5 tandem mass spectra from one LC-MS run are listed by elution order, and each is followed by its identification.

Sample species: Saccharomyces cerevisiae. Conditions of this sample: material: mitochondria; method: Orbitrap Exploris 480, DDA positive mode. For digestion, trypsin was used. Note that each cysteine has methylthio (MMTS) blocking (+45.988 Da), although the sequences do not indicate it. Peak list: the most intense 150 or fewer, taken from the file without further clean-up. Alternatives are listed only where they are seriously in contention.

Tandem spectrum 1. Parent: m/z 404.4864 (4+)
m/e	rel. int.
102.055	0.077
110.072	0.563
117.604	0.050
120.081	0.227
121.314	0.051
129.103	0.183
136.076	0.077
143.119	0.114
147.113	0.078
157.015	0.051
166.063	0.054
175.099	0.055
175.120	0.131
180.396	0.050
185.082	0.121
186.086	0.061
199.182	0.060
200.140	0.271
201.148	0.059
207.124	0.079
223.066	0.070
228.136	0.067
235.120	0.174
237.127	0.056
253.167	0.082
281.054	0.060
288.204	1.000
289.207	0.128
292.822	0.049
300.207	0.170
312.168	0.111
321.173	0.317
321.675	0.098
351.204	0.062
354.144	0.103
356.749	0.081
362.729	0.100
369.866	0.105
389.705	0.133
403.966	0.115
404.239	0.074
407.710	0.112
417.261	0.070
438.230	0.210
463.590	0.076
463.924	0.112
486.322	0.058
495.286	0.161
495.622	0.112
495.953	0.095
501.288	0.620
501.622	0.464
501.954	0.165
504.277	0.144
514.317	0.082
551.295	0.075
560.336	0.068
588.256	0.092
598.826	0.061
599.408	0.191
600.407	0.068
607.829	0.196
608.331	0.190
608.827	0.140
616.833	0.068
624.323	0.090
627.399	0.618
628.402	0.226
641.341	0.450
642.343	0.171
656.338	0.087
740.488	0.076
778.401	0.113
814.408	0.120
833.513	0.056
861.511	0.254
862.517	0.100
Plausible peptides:
- ILRPFLPHHTDIR 99%
Identified fragments: y2 at 288.204 | y12^3+ at 501.288 | b5 at 627.399 | imm H at 110.072 | y12^3+ iso1 at 501.622 | y5 at 641.341 | y5^2+ at 321.173 | imm F at 120.081 | b5 iso1 at 628.402 | y7^2+ at 438.230 | y10-H2O^2+ at 607.829 | a5 at 599.408 | y10-H2O^2+ iso1 at 608.331 | PH internal at 235.120 | y5 iso1 at 642.343 | y12^3+ iso2 at 501.954 | y4 at 504.277 | y10-H2O^2+ iso2 at 608.827 | y6^2+ at 389.705 | y1 at 175.120 | y2 iso1 at 289.207 | y6 at 778.401 | y11^3+ iso1 at 463.924 | y5-H2O^2+ at 312.168 | HTD internal at 354.144 | y5^2+ iso1 at 321.675 | PHHTD internal at 588.256 | LRPF internal at 514.317 | PH-CO internal at 207.124 | b6 at 740.488 | y11^3+ at 463.590 | a5 iso1 at 600.407 | y10^2+ at 616.833 | a2 at 199.182

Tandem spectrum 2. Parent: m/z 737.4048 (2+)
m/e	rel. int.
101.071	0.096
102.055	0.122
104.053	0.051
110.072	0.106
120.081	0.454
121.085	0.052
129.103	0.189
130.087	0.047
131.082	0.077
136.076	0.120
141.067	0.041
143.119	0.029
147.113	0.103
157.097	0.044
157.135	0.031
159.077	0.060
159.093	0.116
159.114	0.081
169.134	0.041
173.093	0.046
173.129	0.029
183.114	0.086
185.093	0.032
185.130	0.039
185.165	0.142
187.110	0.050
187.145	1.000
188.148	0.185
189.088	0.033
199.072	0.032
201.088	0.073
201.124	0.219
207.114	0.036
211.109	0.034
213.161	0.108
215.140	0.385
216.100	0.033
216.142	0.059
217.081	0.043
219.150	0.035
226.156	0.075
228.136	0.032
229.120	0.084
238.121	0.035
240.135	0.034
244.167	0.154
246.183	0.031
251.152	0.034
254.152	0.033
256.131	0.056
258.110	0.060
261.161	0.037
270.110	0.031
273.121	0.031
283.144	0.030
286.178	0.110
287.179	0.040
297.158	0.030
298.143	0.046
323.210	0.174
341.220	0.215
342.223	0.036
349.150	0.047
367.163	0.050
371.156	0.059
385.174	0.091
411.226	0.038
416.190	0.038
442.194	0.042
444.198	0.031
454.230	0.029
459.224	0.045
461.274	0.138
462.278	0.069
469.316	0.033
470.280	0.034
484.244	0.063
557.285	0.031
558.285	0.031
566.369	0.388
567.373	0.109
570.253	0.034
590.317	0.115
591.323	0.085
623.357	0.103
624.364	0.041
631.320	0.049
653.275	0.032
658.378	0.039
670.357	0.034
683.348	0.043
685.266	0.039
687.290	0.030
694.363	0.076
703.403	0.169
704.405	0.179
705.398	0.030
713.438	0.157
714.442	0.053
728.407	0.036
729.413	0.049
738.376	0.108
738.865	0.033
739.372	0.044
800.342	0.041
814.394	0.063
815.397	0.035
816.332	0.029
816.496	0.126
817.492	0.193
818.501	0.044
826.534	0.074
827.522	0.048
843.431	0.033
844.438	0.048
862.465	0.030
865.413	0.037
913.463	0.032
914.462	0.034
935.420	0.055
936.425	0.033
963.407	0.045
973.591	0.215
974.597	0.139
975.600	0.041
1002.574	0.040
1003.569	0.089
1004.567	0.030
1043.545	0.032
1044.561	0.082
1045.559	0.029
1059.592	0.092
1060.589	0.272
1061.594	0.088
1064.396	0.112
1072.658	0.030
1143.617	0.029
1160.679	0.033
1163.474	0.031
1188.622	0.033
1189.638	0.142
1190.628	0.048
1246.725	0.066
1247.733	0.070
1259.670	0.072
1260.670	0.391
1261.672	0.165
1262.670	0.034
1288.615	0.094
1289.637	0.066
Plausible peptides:
- TIAEGWIIESQVK 90%
Identified fragments: a2 at 187.145 | b2 at 215.140 | y1-H2O at 129.103 | a2 iso1 at 188.148 | y6 at 703.403 | y4 at 461.274 | imm E at 102.055 | imm W at 159.093 | y5 at 590.317 | b3 at 286.178 | y1 at 147.113 | imm Q at 101.071 | y9 at 1059.592 | y5 iso1 at 591.323 | y11 at 1259.670 | y4 iso1 at 462.278 | AEG internal at 258.110 | b2 iso1 at 216.142 | y1-NH3 at 130.087 | b3 iso1 at 287.179 | y8 at 1002.574 | GWII internal at 470.280 | y10 at 1188.622 | y2 at 246.183 | b5-H2O at 454.230

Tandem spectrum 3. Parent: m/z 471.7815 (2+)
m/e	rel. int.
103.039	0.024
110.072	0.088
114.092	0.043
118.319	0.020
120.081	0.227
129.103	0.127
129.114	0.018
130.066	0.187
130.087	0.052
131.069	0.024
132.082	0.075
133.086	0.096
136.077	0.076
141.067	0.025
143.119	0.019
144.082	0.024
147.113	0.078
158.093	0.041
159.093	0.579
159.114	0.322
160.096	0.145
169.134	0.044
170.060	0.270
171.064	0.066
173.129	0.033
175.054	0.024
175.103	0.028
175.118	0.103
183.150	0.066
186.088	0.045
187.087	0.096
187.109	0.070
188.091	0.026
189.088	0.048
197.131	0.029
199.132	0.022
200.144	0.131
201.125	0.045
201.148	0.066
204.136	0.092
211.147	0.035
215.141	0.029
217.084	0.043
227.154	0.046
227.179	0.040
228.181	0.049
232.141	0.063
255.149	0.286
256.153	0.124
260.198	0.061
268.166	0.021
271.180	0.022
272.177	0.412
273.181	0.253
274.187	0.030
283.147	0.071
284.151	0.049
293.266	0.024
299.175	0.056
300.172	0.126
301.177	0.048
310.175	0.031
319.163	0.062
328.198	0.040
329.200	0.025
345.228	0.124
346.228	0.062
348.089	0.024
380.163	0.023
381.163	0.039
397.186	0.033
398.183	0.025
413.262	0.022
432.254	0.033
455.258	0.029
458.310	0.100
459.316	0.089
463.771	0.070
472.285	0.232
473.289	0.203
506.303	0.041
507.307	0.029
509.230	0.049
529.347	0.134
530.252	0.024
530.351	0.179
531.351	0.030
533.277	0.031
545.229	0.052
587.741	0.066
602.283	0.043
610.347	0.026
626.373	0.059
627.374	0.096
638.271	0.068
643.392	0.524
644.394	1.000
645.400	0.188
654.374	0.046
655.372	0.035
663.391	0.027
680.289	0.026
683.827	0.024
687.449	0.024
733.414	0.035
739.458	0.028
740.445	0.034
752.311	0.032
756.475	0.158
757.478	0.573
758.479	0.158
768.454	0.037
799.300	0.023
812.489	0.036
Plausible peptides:
- WLNALLGR 99%
Identified fragments: imm W at 159.093 | y6 at 643.392 | a2 at 272.177 | y7 at 756.475 | imm W iso1 at 160.096 | y5 at 529.347 | b2 at 300.172 | y3 at 345.228 | y1 at 175.118 | y4 at 458.310 | y2 at 232.141 | y3 iso1 at 346.228 | LNA internal at 299.175 | b2 iso1 at 301.177 | y1-NH3 at 158.093 | y3-NH3 at 328.198 | b3-NH3 at 397.186 | imm R at 129.114

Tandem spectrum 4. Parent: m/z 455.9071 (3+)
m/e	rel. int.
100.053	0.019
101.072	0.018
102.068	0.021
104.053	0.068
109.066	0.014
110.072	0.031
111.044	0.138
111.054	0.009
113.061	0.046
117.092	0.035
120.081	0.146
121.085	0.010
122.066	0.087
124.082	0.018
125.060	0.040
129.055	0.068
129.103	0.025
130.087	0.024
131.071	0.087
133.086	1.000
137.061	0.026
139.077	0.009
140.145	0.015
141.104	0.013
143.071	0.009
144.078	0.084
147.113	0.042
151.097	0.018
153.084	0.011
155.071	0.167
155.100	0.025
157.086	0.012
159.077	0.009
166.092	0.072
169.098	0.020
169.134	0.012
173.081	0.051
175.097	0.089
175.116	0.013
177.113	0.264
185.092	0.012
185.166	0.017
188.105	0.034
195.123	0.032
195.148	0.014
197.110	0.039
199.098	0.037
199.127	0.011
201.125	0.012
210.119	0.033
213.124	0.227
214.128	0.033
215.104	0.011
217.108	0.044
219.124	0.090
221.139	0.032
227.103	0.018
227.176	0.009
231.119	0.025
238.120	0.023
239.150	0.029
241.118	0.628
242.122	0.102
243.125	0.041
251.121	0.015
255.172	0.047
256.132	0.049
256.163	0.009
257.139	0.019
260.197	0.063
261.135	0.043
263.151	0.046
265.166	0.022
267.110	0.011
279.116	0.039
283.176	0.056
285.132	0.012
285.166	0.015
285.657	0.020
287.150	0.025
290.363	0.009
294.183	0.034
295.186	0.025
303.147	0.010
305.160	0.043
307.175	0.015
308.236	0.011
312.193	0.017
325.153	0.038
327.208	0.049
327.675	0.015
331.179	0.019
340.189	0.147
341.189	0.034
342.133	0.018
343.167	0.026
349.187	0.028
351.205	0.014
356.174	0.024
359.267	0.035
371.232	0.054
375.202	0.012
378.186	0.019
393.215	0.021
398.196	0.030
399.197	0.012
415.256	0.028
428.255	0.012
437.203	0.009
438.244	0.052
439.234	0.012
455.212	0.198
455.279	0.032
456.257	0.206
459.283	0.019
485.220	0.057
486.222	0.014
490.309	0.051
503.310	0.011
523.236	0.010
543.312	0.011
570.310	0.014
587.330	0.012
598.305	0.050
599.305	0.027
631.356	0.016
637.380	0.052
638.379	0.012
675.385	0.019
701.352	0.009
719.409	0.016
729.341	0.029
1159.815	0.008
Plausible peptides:
- AFHELMFMVLK 90%
Identified fragments: imm F at 120.081 | imm M at 104.053 | y2 at 260.197 | b4 at 485.220 | y5 at 637.380 | y4 at 490.309 | b5 at 598.305 | y1 at 147.113 | y3 at 359.267 | imm H at 110.072 | b6 at 729.341 | b5 iso1 at 599.305 | y1-H2O at 129.103 | y1-NH3 at 130.087 | b3 at 356.174 | a5 at 570.310 | b4 iso1 at 486.222 | y5 iso1 at 638.379 | imm F iso1 at 121.085 | a6 at 701.352

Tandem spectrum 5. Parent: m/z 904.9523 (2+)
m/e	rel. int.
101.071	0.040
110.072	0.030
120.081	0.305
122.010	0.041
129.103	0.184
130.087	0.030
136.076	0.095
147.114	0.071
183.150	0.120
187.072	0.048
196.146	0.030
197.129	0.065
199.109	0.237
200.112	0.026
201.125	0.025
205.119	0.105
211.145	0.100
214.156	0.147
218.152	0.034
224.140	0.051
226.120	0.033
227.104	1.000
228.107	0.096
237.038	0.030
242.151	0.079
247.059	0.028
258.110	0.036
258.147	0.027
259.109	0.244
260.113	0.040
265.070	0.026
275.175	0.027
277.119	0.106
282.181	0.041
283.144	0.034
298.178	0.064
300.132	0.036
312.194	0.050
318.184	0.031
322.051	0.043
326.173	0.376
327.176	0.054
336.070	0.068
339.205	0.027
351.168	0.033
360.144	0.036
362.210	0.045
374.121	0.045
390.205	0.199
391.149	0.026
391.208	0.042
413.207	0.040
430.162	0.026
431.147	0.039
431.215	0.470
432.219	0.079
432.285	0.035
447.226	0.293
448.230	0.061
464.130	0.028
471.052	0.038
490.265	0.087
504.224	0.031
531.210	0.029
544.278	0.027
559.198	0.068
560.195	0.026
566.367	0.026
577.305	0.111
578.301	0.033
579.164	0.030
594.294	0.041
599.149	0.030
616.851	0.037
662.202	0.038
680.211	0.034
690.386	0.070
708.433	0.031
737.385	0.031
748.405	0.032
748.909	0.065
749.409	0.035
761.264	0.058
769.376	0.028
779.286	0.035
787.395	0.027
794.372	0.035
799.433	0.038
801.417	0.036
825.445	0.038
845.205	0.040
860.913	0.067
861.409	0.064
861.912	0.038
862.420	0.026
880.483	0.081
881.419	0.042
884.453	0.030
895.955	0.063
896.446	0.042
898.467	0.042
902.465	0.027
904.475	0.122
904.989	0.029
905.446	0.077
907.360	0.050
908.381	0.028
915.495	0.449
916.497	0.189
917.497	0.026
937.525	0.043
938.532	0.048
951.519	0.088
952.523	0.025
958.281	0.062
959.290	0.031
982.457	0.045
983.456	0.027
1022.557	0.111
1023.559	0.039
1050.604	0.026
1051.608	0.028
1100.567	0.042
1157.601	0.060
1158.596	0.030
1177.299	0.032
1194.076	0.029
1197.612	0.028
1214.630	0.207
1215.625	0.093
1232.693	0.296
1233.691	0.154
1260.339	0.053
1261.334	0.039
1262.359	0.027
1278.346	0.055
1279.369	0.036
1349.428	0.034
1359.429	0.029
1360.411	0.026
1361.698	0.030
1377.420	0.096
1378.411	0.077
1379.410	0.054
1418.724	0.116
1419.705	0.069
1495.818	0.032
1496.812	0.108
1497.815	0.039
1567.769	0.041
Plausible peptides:
- QLCGEPLAAGDYLTLAK 99%
Identified fragments: y12 at 1232.693 | y1-H2O at 129.103 | y12 iso1 at 1233.691 | a2 at 214.156 | y10 at 1022.557 | imm Y at 136.076 | y9 at 951.519 | y8 at 880.483 | b2 at 242.151 | y1 at 147.114 | b5-H2O at 559.198 | precursor-H2O^2+ at 895.955 | b2-H2O at 224.140 | b3-NH3 at 374.121 | precursor-NH3^2+ at 896.446 | y15 at 1567.769 | a1 at 101.071 | y10 iso1 at 1023.559 | b4-NH3 at 431.147 | y12^2+ at 616.851 | y4 at 432.285 | y2 at 218.152 | y6 at 708.433 | y1-NH3 at 130.087 | b4-H2O at 430.162 | b3 at 391.149 | y2-NH3 at 201.125 | y9 iso1 at 952.523